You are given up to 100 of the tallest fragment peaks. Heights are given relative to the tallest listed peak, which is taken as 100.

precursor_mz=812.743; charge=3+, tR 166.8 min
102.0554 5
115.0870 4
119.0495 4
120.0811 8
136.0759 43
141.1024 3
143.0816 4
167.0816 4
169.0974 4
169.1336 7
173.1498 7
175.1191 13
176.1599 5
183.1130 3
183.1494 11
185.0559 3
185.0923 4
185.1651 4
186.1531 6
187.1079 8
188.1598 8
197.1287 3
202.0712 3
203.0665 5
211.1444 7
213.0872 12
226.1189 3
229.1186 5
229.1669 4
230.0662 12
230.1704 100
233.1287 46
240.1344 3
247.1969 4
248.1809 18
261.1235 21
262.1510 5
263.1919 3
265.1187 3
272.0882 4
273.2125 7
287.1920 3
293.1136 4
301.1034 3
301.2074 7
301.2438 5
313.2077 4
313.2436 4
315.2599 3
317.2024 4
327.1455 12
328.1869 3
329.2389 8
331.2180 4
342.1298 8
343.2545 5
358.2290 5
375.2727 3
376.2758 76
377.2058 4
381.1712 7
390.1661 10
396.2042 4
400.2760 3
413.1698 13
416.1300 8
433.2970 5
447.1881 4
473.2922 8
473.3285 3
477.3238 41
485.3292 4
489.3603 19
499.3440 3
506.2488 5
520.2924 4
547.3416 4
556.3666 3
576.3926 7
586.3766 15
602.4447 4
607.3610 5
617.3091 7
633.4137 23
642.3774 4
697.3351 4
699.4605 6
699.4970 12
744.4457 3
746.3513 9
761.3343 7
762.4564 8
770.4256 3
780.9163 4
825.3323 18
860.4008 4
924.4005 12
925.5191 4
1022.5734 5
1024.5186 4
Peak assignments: 376.2758 [y1]; 477.3238 [y2]; 576.3926 [y3]; 633.4137 [y4]; 762.4564 [y5]; 925.5191 [y6]; 1022.5734 [y7]; 377.2058 [b1]; 506.2488 [b2]; 825.3323 [b5]; 924.4005 [b6]; 744.4457 [y5-H2O]; 761.3343 [b5-CH4SO]; 860.4008 [b6-CH4SO]; 328.1869 [int DVI]; 390.1661 [int PYE]; 447.1881 [int PYEG]; 102.0554 [imm E]; 136.0759 [imm Y]; 230.1704 [cleaved tag]
Peptide call: (tmt)-M(ox)EM(ox)GDVIDVYPYEGVTK(tmt) (0.99)
Molecular formula: C102[13C]8H172N20[15N]2O35S2
Calculated mass: 2435.2006 Da
Bonds covered: 11 of 16
Neutral mass: 2435.207 Da
Order not fixed by the main ion series: M3-D5, I7-Y10

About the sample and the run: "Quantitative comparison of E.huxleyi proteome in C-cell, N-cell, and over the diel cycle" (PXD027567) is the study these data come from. Sampled organism(s): Emiliania huxleyi. The enzyme used for digestion was trypsin. How were the spectra acquired? On Q Exactive HF, using HCD.